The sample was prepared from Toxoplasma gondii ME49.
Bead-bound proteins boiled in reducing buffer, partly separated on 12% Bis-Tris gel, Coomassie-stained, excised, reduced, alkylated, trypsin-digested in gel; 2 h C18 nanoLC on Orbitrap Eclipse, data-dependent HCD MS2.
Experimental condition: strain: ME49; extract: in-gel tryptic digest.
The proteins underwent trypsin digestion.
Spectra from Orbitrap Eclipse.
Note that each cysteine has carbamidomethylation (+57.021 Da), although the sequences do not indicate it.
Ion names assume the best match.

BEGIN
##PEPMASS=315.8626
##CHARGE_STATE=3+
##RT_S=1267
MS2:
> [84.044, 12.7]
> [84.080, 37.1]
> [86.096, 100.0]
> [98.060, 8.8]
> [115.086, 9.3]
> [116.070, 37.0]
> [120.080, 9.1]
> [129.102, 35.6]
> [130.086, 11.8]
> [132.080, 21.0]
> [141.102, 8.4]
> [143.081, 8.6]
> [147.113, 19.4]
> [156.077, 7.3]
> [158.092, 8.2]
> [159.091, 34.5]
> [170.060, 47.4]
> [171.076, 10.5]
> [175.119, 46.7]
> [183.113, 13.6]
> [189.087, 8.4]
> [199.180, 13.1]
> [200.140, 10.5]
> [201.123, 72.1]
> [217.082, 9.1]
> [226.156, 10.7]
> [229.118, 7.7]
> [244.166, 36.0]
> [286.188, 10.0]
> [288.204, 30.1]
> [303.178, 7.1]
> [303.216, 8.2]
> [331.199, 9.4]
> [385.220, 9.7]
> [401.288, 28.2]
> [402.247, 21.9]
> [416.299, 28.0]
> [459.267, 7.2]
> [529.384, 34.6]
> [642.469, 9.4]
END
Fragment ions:
- 147.113: y1
- 303.216: y2
- 416.299: y3
- 529.384: y4
- 642.469: y5
- 189.087: b2
- 129.102: y1-H2O
- 130.086: y1-NH3
- 286.188: y2-NH3
- 200.140: y3-NH3++
- 171.076: b2-H2O
- 84.080: imm(K-NH3)
- 86.096: imm(L/I)
First choice: STDLLIRK, probability 0.99
PTMs: none | Elemental formula: C41H76N12O13 | Monoisotopic mass: 944.5655 Da | Error: +0.5 ppm | Share of listed intensity explained: 38% | Bonds covered: 6 of 7 | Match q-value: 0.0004 | Neutral mass: 944.566 Da